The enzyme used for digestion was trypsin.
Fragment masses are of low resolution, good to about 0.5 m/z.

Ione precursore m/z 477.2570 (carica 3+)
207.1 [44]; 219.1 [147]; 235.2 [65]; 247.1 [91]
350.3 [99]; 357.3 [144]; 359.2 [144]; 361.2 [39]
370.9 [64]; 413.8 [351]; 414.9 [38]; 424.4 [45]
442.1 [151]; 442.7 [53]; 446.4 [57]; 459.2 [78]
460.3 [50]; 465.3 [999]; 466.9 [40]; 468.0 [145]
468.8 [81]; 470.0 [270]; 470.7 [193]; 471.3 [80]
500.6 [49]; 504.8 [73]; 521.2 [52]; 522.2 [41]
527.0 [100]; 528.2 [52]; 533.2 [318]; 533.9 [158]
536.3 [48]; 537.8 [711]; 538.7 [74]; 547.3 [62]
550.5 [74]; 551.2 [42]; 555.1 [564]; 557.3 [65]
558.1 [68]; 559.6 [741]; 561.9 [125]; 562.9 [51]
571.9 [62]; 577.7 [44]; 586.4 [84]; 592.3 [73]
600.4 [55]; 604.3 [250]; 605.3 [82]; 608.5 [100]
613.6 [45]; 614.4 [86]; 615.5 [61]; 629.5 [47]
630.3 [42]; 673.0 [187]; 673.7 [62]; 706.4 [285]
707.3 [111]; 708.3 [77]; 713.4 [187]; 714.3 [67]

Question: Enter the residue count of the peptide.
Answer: Peptide length = 14 residues.

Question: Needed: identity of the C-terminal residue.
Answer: Arginine, symbol R.

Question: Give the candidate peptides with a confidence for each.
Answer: KDDPSAVIGSTALR (near certain)

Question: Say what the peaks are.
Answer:
- 350.3: y7-H2O 2+
- 357.3: b7 2+
- 413.8: b8 2+
- 471.3: prec-H2O 3+
- 547.3: y5
- 571.9: b12 2+
- 586.4: y6-H2O
- 604.3: y6
- 605.3: y6 isotope
- 614.4: b6
- 713.4: b7
- 714.3: b7 isotope

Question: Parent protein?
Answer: RAP domain-containing protein (CHLRE_15g638954v5, A0A2K3CWS5), residues 1101 to 1114; number of other genes with the same peptide: 5.